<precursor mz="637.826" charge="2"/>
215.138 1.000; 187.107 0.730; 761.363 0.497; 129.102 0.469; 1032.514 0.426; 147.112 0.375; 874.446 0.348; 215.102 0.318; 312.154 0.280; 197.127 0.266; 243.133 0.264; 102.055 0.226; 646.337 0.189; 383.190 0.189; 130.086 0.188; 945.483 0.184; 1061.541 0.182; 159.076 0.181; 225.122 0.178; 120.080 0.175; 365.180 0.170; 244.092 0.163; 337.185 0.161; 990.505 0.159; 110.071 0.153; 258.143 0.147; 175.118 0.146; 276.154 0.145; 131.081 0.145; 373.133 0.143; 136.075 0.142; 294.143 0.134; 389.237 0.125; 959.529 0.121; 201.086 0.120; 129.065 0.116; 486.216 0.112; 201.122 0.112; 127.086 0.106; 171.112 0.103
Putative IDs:
- ELSALDQEIEK | 99%
PTMs: none; Theoretical neutral mass: 1273.6402 Da; Intensity explained: 65%; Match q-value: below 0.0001; From protein: 1-phosphatidylinositol 4,5-bisphosphate phosphodiesterase (PLCB3, A0A671Z1H4); Organism: Sparus aurata; Measured neutral mass: 1273.637 Da; Order taken from the database: E1-L2, Q7-E8
Matched peaks:
a1	102.055
y1-H2O	129.102
y1-NH3	130.086
internal SA-CO	131.081
y1	147.112
internal SA	159.076
internal LS	201.122
a2	215.138
b2-H2O	225.122
b2	243.133
internal DQ	244.092
y2-H2O	258.143
y2	276.154
b3-H2O	312.154
internal DQE	373.133
b4-H2O	383.190
y3	389.237
internal LDQE	486.216
y5	646.337
y6	761.363
y7	874.446
y8	945.483
y9	1032.514

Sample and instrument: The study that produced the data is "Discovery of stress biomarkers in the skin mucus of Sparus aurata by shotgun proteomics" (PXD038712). The origin of the sample is Sparus aurata. Sample details: material: skin mucus; treatment: hypoxia. Digest: trypsin. Spectrometer: Q Exactive.